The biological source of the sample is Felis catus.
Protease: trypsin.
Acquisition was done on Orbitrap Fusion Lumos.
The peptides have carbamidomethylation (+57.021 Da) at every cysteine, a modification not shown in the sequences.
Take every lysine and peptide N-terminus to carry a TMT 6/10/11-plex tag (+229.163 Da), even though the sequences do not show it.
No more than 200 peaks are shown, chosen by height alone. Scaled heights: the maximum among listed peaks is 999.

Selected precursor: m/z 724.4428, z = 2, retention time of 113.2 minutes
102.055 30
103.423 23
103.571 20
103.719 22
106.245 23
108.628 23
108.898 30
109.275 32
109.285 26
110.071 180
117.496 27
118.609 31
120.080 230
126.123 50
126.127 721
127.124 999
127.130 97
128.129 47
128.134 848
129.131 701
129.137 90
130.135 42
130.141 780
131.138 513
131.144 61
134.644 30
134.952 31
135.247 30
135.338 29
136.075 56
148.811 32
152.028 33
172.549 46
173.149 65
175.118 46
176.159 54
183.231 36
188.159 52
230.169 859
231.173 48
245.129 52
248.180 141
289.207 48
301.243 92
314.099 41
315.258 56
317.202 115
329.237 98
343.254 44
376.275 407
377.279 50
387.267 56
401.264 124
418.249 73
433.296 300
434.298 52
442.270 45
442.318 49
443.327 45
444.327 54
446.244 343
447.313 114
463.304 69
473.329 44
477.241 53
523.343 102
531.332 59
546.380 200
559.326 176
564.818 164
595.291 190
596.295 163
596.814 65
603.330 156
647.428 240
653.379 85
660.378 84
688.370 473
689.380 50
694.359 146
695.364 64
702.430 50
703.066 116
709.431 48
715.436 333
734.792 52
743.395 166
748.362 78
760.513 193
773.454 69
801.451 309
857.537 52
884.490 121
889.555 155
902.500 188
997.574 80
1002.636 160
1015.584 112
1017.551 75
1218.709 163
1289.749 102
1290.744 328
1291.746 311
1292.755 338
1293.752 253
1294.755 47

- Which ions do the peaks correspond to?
  102.055: imm E
126.123: reporter ion
126.127: reporter ion
127.124: reporter ion
127.130: reporter ion
128.129: reporter ion
128.134: reporter ion
129.131: reporter ion
129.137: reporter ion
130.135: reporter ion
130.141: reporter ion
131.138: reporter ion
131.144: reporter ion
230.169: tag ion
231.173: tag ion iso1
289.207: a(1)
317.202: b(1)
376.275: y(1)
377.279: y(1) iso1
418.249: a(2)
433.296: y(2)
434.298: y(2) iso1
446.244: b(2)
531.332: a(3)
546.380: y(3)
559.326: b(3)
647.428: y(4)
660.378: a(4)
688.370: b(4)
689.380: b(4) iso1
715.436: precursor-H2O++
760.513: y(5)
773.454: a(5)
801.451: b(5)
884.490: b(6)-H2O
889.555: y(6)
902.500: b(6)
997.574: b(7)-H2O
1002.636: y(7)
1015.584: b(7)

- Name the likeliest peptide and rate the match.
    SELELTLGK (secure)

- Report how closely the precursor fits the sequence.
  By calculation the m/z is 724.4422, which means an error of +0.8 ppm.

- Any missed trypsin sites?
  It has none.

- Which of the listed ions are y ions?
  y1, y2, y3, y4, y5, y6 and y7.